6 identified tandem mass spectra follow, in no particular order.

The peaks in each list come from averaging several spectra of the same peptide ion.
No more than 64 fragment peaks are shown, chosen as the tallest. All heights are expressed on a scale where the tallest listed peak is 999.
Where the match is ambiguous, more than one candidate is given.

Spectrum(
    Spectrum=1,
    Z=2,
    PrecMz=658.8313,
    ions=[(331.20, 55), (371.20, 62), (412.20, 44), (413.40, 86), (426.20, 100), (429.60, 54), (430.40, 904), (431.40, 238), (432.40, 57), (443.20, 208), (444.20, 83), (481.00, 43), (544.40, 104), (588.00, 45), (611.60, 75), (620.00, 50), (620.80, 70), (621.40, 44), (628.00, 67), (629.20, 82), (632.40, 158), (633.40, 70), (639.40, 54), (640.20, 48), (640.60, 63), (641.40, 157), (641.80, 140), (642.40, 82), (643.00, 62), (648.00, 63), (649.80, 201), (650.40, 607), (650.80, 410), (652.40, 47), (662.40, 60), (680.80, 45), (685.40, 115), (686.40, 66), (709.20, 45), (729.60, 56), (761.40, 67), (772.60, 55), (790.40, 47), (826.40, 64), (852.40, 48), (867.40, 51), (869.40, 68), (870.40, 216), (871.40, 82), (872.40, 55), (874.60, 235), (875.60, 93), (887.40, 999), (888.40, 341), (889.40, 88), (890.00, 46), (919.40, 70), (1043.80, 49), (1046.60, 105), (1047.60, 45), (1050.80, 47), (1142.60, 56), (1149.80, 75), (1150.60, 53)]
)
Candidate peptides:
1) NRGDLESDVGVR, probability 99%
Mods: none
Identified fragments: b8 (887.40) | y4 (430.40) | parent-17^2 (650.80) | b8 iso1 (888.40) | y4 iso1 (431.40) | y8 (874.60) | b8-17 (870.40) | b4 (443.20) | parent-18^2 (649.80) | y6 (632.40) | b6 (685.40) | y10 (1046.60) | b4-17 (426.20) | y8 iso1 (875.60) | y4-17 (413.40) | b4 iso1 (444.20) | b8-17 iso1 (871.40) | y6 iso1 (633.40) | b8-18 (869.40) | y7 (761.40) | b6 iso1 (686.40) | b11 (1142.60) | y3 (331.20) | y10 iso1 (1047.60)

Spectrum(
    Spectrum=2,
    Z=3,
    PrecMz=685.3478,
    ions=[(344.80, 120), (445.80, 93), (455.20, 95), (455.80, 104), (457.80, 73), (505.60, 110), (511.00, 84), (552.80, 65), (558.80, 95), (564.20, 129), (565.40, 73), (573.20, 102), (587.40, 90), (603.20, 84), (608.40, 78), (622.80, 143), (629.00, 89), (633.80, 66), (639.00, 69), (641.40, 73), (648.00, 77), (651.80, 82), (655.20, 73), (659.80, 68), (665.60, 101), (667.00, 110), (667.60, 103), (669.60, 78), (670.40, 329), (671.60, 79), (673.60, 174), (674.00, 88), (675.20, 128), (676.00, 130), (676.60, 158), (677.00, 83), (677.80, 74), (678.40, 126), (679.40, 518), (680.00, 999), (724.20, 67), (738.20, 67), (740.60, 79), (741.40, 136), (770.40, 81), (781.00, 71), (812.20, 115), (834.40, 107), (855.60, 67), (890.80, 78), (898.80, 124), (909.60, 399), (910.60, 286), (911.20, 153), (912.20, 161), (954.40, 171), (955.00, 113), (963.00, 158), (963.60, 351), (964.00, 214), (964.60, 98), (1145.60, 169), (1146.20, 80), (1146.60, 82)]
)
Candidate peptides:
1) KEEEAKAEETPAAPVETPK, probability 99%
Mods: none
Identified fragments: parent-18^3 (679.40) | y9 (909.60) | y18^2 (963.60) | y6 (670.40) | y9 iso1 (910.60) | b18^2 or y18-18^2 (954.40) | b10 (1145.60) | y7 or b14^2 (741.40) | y16^2 (834.40) | y5 or b10^2 (573.20) | y9^2 (455.20) | b5 (587.40) | y15^2 (770.40) | y6 iso1 (671.60) | b16^2 (855.60)

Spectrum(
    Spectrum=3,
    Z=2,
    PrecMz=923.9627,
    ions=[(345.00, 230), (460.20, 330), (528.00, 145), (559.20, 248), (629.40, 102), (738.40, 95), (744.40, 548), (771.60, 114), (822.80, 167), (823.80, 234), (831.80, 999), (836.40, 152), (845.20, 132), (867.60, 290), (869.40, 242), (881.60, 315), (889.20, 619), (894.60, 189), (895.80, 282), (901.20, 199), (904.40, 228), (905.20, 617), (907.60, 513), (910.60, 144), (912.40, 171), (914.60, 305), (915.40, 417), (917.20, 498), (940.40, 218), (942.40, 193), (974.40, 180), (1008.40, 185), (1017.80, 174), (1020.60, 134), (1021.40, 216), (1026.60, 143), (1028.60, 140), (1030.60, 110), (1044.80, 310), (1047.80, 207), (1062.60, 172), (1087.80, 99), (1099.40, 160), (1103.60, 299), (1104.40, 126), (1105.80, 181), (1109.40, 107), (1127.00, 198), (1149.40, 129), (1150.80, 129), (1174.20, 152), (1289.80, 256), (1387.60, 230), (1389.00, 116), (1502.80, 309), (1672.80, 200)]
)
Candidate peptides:
1) ALPAETDEIYGQVDGLR, probability 99%
Mods: none
Identified fragments: y15^2 (831.80) | y7 (744.40) | y8 (907.60) | parent-18^2 (915.40) | y4 (460.20) | b14 (1502.80) | b10 (1103.60) | y5 (559.20) | b13 (1387.60) | y3 (345.00) | b9 (940.40) | b16 (1672.80) | a9 (912.40) | y9 (1020.60) | y10 (1149.40) | b10 iso1 (1104.40)

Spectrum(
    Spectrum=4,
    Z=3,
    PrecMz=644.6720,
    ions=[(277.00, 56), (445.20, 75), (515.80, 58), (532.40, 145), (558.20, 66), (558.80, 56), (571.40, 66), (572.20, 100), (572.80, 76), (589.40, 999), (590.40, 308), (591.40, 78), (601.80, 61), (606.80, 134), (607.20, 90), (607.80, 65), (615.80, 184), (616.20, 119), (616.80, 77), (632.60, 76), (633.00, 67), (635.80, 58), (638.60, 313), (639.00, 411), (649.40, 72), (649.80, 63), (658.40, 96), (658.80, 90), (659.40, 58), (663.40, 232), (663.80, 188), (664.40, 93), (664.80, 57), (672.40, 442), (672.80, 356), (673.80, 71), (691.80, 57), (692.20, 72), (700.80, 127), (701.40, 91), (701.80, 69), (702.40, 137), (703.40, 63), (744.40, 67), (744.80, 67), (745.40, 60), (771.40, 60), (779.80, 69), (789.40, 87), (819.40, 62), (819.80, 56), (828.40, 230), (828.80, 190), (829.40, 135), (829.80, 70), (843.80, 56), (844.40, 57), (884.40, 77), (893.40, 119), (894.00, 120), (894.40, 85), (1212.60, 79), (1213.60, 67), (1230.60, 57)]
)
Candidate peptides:
1) IYFAHWPDLSLGSAQVK, probability 99%
Mods: none
Identified fragments: y6 (589.40) | b11^2 (672.40) | parent-18^3 (639.00) | y6 iso1 (590.40) | b11-18^2 (663.40) | y15^2 (828.40) | b10^2 (615.80) | y5 (532.40) | y7 (702.40) | b10-18^2 (606.80) | b12^2 (700.80) | b16^2 (893.40) | b9^2 or y6-17 (572.20) | y8 (789.40) | b10-18 (1212.60) | y4 (445.20) | b10-18 iso1 (1213.60) | b13^2 (744.40) | y6-18 (571.40) | y7 iso1 (703.40) | b8^2 (515.80) | b10 (1230.60)

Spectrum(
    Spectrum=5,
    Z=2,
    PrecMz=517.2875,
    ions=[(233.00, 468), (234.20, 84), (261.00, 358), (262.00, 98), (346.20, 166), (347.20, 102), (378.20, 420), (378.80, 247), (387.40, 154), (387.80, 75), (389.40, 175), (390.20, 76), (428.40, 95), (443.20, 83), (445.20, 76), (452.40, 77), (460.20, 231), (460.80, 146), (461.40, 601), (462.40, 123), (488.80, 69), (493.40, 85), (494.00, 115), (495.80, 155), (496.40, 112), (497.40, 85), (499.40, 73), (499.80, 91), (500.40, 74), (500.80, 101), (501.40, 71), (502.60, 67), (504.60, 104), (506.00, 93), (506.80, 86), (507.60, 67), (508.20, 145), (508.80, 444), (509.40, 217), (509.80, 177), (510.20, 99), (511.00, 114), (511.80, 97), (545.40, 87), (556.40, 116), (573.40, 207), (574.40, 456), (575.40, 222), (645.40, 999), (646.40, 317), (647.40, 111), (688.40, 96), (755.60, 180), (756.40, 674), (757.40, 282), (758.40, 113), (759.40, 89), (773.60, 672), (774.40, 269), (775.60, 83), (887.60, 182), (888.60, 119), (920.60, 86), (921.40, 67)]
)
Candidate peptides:
1) IFQALDAQK, probability 99%
Mods: none
Identified fragments: y6 (645.40) | y7 (773.60) | y4 (461.40) | a2 (233.00) | y5 (574.40) | b2 (261.00) | y6 iso1 (646.40) | y7 iso1 (774.40) | b4 (460.20) | y5 iso1 (575.40) | b5 (573.40) | b8 (887.60) | b3 (389.40) | y3 (346.20) | y7^2 (387.40) | y8^2 (460.80) | parent-18^2 (508.20) | y4 iso1 (462.40) | b8 iso1 (888.60) | b5-17 or y5-18 (556.40) | b6 (688.40) | y8 (920.60) | b4-17 or y4-18 (443.20)

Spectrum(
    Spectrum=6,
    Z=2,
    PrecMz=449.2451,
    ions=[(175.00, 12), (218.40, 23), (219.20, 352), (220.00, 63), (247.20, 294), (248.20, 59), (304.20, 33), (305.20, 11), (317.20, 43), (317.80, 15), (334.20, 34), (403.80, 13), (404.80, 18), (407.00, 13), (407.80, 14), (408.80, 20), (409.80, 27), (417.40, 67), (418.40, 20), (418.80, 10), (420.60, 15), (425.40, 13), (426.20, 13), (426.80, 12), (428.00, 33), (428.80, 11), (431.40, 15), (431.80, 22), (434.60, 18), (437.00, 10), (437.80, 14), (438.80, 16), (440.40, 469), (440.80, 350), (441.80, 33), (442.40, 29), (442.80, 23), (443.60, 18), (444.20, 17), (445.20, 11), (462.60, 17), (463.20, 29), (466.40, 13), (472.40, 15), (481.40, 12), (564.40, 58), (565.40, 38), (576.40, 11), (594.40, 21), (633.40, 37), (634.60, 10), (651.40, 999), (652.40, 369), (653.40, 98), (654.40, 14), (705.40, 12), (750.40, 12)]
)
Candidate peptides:
1) FVSFIER, probability 99%
Mods: none
Identified fragments: y5 (651.40) | parent-18^2 (440.40) | y5 iso1 (652.40) | a2 (219.20) | b2 (247.20) | y3 (417.40) | y4 (564.40) | y5-18 (633.40) | b3 (334.20) | y2 (304.20) | b4-18 (463.20) | b5 (594.40) | y3 iso1 (418.40) | y5-18 iso1 (634.60)

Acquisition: The sample originates from Danio rerio. Fragmentation by CID. MS2 resolution: low (0.5 m/z tolerance).